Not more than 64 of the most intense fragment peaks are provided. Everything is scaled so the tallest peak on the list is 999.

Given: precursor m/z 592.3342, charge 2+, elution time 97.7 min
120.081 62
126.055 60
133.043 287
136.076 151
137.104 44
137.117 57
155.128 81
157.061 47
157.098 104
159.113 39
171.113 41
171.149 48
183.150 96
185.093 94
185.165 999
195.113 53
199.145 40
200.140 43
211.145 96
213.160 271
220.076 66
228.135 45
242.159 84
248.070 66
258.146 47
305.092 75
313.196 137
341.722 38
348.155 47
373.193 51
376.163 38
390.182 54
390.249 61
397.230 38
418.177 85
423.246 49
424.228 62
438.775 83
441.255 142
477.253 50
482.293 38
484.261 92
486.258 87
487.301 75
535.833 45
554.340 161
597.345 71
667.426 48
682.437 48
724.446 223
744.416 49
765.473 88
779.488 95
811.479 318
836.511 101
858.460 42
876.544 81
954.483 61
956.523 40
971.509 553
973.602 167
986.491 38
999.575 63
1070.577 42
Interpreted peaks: 155.128 is y1 +K[+8.0142], 242.159 is y2 +S, 313.196 is y3 +A, 441.255 is y4 +Q, 554.340 is y5 +L, 667.426 is y6 +L, 724.446 is y7 +G, 811.479 is y8 +S, 971.509 is y9 +C[+57.0215], 486.258 is y9^2+, 1070.577 is y10 +V, 213.160 is b2 +LV, 373.193 is b3 +C[+57.0215], 137.117 is y1-18, 423.246 is y4-18, 424.228 is y4-17, 954.483 is y9-17, 477.253 is y9-18^2+, 185.165 is a2, 171.113 is internal GL, 220.076 is internal C[+57.0215]S-28, 248.070 is internal C[+57.0215]S, 258.146 is internal SGL, 305.092 is internal C[+57.0215]SG, 418.177 is internal C[+57.0215]SGL, 133.043 is Imm-C(cam)
Best hit: LVC[+57.0215]SGLLQASK[+8.0142] (confident, 99%)
Modifications: carbamidomethylation on C3 and a heavy SILAC label on K11
Theoretical neutral mass: 1182.6522 Da
Precursor error: +1.4 ppm
Explained intensity: 62%
Bond coverage: 10 of 10
Species: Homo sapiens
Neutral mass: 1182.654 Da

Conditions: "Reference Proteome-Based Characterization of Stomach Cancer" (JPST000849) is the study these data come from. The origin of the sample is Homo sapiens. Sample conditions: strain: SNU-5; material: cells; health: stomach cancer; fraction: fraction 7. Cleaved with trypsin. Instrument: Q Exactive, HCD.